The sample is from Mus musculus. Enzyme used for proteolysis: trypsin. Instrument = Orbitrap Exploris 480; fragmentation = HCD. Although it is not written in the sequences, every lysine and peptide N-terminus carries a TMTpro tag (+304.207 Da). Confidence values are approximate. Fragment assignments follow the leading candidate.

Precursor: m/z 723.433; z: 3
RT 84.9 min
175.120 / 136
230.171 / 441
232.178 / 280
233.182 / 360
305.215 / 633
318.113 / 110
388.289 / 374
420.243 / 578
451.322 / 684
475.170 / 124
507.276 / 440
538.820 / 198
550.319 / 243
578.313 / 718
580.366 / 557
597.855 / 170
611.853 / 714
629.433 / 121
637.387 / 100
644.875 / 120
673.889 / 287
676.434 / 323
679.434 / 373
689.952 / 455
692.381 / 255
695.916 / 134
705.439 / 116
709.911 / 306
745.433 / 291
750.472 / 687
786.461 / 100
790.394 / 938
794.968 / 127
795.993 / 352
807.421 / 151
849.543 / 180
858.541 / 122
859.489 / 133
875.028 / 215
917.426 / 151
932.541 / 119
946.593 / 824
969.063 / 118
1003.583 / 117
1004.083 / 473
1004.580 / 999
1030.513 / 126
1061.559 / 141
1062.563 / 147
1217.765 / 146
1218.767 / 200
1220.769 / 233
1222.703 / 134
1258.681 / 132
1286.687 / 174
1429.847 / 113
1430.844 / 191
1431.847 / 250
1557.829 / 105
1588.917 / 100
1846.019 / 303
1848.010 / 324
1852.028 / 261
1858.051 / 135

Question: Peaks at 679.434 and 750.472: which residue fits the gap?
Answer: They sit 71.038 apart, and that matches alanine (A) (residue mass 71.037).

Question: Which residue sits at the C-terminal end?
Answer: Lysine, symbol K.

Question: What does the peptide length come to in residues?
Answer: Length: 12 residues.

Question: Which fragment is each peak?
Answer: 305.215 is whole tag; 420.243 is b(1); 451.322 is y(1); 507.276 is b(2); 550.319 is a(3); 578.313 is b(3); 580.366 is y(2); 611.853 is b(6)(2+); 629.433 is KPV internal; 679.434 is y(3); 689.952 is y(7)(2+); 709.911 is b(8)(2+); 745.433 is b(9)(2+); 750.472 is y(4); 786.461 is b(10)-NH3(2+); 790.394 is b(5); 794.968 is b(10)(2+); 795.993 is y(9)(2+); 849.543 is y(5); 859.489 is b(11)(2+); 875.028 is y(11)(2+); 946.593 is y(6); 1222.703 is b(6); 1588.917 is b(10)

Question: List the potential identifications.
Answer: DSAPDKPVAVEK
Conf.: 0.99

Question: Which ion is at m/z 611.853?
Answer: The peak at m/z 611.853 is the ion b(6)(2+), which here means the first 6 residues (DSAPDK), charge 2+.